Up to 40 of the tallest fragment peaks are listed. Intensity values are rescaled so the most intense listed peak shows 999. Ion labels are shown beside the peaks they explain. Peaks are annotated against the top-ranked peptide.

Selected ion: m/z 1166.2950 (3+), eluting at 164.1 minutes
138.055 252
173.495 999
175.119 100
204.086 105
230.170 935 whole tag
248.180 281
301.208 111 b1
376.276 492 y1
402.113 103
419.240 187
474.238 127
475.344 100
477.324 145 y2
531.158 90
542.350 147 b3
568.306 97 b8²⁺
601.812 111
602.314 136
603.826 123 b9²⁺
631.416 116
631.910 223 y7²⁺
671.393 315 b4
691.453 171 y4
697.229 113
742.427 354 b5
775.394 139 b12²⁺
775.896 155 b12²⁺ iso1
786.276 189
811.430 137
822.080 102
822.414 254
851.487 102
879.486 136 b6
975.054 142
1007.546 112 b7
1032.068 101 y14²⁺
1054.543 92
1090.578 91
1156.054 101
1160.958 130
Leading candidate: (+229.16)-ALQEAHQQALDDLQAEEDK(+229.16)VN(+0.98)TLTK(+229.16) (prob. 65%) or (+229.16)-ALQEAHQQALDDLQ(+0.98)AEEDK(+229.16)VNTLTK(+229.16) (prob. 20%)
The doubt is over which residue is modified.
Measured neutral mass: 3495.863 Da

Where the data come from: Taxon: Sus scrofa domesticus. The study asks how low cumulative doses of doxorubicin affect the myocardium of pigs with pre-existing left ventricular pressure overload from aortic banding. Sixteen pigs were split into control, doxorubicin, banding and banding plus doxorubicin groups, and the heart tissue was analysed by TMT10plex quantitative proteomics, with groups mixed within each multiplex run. The sample: strain: Large White; material: myocardial tissue. Proteins were digested with trypsin. Data were collected with HCD fragmentation on Orbitrap Fusion.